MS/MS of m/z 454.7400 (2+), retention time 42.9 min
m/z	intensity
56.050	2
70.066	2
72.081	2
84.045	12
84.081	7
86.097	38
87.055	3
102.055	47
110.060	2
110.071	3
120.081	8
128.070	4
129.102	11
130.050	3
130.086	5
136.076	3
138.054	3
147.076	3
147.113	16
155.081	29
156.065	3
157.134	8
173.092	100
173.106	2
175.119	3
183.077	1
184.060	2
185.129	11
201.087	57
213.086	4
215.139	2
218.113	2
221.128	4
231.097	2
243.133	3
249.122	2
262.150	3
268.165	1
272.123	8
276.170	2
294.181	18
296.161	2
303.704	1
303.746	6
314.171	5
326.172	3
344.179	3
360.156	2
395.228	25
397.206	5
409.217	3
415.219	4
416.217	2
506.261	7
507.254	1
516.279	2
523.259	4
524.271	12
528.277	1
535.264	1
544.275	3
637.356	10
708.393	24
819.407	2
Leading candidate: AEALETFK [0.99]
Theoretical neutral mass: 907.4651 Da; Precursor error: +0.4 ppm; Bond coverage: 6 of 7; Taxon: Fructobacillus tropaeoli; Precursor neutral mass: 907.465 Da; Stretches of unproven order: A1-E2
Fragment matches:
84.045: imm. E-H2O
84.081: imm. K-NH3
86.097: imm. L/I
102.055: imm. E
120.081: imm. F
129.102: y1-H2O
130.086: y1-NH3
147.113: y1
157.134: int. AL-CO
173.092: a2
183.077: b2-H2O
185.129: int. AL
201.087: b2
213.086: int. ET-H2O
215.139: int. LE-CO
221.128: int. TF-CO
231.097: int. ET
243.133: int. LE
249.122: int. TF
272.123: b3
276.170: y2-H2O
294.181: y2
296.161: int. EAL-H2O
314.171: int. EAL
326.172: int. LET-H2O
344.179: int. LET
395.228: y3
415.219: int. ALET
506.261: y4-H2O
524.271: y4
637.356: y5
708.393: y6

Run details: This one is from Fructobacillus tropaeoli. Recorded for this sample: strain: CRL 2034; material: cell-free extract; medium: MRSf; time: 24 h growth; extract: size-exclusion chromatography selenium peak fraction, trypsin digest. Digestion protease: trypsin. Tandem mass spectra were obtained on Q Exactive HF by means of HCD fragmentation.